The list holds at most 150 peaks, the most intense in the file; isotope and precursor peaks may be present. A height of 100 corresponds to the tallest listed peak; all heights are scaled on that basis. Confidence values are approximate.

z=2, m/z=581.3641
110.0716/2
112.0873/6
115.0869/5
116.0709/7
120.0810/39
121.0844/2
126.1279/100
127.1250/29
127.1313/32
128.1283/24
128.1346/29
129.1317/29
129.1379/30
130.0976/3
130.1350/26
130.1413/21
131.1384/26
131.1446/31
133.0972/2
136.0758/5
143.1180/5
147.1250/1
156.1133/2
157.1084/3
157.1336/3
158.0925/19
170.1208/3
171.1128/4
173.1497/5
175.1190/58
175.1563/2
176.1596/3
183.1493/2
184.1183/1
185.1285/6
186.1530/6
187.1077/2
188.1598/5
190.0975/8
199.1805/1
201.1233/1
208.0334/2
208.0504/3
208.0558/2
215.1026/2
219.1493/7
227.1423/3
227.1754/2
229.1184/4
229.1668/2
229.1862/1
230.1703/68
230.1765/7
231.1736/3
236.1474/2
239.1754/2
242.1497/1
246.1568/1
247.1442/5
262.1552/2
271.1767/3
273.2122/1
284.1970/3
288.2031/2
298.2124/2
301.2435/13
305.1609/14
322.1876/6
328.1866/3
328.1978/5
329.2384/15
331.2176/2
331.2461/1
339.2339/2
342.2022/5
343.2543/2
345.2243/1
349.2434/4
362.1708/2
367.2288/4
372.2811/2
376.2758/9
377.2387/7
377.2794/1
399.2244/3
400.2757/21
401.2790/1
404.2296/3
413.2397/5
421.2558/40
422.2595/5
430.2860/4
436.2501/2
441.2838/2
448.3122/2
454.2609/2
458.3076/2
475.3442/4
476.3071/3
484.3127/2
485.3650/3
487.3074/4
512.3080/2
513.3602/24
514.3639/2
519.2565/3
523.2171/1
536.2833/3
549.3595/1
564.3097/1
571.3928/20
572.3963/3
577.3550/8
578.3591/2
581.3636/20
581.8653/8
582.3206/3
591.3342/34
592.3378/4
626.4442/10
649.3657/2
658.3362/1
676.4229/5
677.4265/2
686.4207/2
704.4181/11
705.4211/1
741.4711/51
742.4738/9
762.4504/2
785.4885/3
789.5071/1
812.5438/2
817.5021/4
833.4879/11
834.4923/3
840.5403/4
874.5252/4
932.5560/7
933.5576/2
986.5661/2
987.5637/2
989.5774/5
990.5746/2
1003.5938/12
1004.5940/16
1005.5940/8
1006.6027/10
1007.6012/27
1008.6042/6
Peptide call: [TMT6plex]-VALLDVFR, 99%
Mods: a TMT 6/10/11-plex tag on the N-terminus
Formula: C52[13C]4H93N12[15N]O13
Calculated mass: 1160.7120 Da
Precursor mass error: +1.4 ppm
Cleavages seen: 7 of 7
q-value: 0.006
Protein: DNA replication licensing factor MCM3 (MCM3, P25205)
Protein's organism: Homo sapiens
Observed mass: 1160.714 Da
Interpreted peaks: 112.0873 imm. R-NH3; 120.0810 imm. F; 121.0844 imm. F iso1; 126.1279 tag reporter; 127.1250 tag reporter; 127.1313 tag reporter; 128.1283 tag reporter; 128.1346 tag reporter; 129.1317 tag reporter; 129.1379 tag reporter; 130.1350 tag reporter; 130.1413 tag reporter; 131.1384 tag reporter; 131.1446 tag reporter; 157.1084 y1-H2O; 157.1336 AL-CO internal; 158.0925 y1-NH3; 175.1190 y1; 185.1285 AL internal; 187.1077 DV-CO internal; 199.1805 LL-CO internal; 201.1233 LD-CO internal; 215.1026 DV internal; 219.1493 VF-CO internal; 227.1754 LL internal; 229.1184 LD internal; 230.1703 cleaved tag; 231.1736 cleaved tag iso1; 247.1442 VF internal; 298.2124 ALL internal; 301.2435 a1; 305.1609 y2-NH3; 322.1876 y2; 328.1866 LDV internal; 329.2384 b1; 342.2022 LLD internal; 362.1708 DVF internal; 372.2811 a2; 400.2757 b2; 401.2790 b2 iso1; 404.2296 y3-NH3; 413.2397 ALLD internal; 421.2558 y3; 422.2595 y3 iso1; 485.3650 a3; 513.3602 b3; 514.3639 b3 iso1; 519.2565 y4-NH3; 536.2833 y4; 581.3636 precursor(2+); 581.8653 precursor(2+) iso1; 626.4442 b4; 649.3657 y5; 741.4711 b5; 742.4738 b5 iso1; 762.4504 y6; 812.5438 a6; 833.4879 y7; 834.4923 y7 iso1; 840.5403 b6

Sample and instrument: This one is from Homo sapiens. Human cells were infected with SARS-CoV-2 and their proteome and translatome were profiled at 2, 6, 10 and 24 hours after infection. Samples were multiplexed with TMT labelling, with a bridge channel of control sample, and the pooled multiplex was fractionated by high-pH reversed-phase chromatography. Sample conditions: run type: fraction series; material: cells; fraction: 7. The proteins underwent trypsin digestion. Instrument and fragmentation method: Q Exactive HF, HCD.